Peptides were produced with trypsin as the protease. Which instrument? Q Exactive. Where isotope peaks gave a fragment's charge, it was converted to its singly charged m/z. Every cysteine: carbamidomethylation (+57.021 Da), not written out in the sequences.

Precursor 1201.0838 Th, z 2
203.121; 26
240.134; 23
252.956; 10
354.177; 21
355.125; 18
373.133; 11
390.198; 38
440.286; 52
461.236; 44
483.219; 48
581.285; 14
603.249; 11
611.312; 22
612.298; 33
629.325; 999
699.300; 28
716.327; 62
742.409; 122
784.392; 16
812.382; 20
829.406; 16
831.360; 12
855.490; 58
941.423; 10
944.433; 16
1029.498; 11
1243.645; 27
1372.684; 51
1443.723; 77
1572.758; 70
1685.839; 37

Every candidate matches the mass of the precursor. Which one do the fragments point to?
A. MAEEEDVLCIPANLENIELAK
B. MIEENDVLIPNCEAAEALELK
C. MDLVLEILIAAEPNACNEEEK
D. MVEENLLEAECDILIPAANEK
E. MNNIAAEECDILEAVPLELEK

MVEENLLEAECDILIPAANEK, listed as D.

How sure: near certain
Peak identities: 629.325 y6 | 742.409 y7 | 1443.723 y13 | 1572.758 y14 | 716.327 b6 | 855.490 y8 | 1372.684 y12 | 483.219 int. PAANE | 461.236 y4 | 390.198 y3 | 1685.839 y15 | 612.298 y6-NH3 | 699.300 b6-NH3 | 1243.645 y11 | 203.121 a2 | 240.134 int. PAA | 611.312 y6-H2O | 354.177 int. PAAN | 812.382 b7-NH3 | 355.125 int. EEN-H2O | 829.406 b7 | 1029.498 b9 | 373.133 int. EEN | 603.249 b5 | 941.423 b8-NH3